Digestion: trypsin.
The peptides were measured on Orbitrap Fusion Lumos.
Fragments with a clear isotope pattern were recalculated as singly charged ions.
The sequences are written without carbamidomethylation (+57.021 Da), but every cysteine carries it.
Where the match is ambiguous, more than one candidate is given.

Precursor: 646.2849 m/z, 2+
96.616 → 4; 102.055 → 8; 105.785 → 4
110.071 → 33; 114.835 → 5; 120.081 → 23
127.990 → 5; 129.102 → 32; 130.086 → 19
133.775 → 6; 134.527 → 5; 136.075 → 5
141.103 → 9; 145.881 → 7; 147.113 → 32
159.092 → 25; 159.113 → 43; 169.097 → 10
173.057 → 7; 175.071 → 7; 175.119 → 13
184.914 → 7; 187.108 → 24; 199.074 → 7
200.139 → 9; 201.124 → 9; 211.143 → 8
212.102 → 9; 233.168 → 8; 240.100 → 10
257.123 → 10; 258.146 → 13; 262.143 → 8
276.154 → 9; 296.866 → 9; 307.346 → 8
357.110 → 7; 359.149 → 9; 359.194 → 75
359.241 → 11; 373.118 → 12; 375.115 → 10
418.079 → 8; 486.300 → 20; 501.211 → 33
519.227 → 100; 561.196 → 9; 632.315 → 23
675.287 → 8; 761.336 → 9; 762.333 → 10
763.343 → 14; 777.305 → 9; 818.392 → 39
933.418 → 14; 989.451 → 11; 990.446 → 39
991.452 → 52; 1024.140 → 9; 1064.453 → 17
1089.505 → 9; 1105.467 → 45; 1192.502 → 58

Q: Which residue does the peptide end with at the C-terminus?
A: K, that is, lysine.

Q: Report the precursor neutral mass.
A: The neutral mass is 1290.555 Da, from (m/z − 1.00728) × 2.

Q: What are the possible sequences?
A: VSDGDWICPDK
Assignment confidence: 0.99

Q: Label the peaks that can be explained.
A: 129.10 [y1-H2O], 130.09 [y1-NH3], 147.11 [y1], 159.09 [W immonium], 159.11 [a2], 169.10 [b2-H2O], 173.06 [int. DG], 187.11 [b2], 262.14 [y2], 359.19 [y3], 373.12 [int. CPD], 375.12 [int. SDGD], 501.21 [y4-H2O], 519.23 [y4], 632.32 [y5], 818.39 [y6], 933.42 [y7], 990.45 [y8], 1105.47 [y9], 1192.50 [y10]

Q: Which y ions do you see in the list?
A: y1, y2, y3, y4, y5, y6, y7, y8, y9 and y10.

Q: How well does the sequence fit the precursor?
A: Compared with the calculated m/z (646.2848), the error amounts to +0.2 ppm.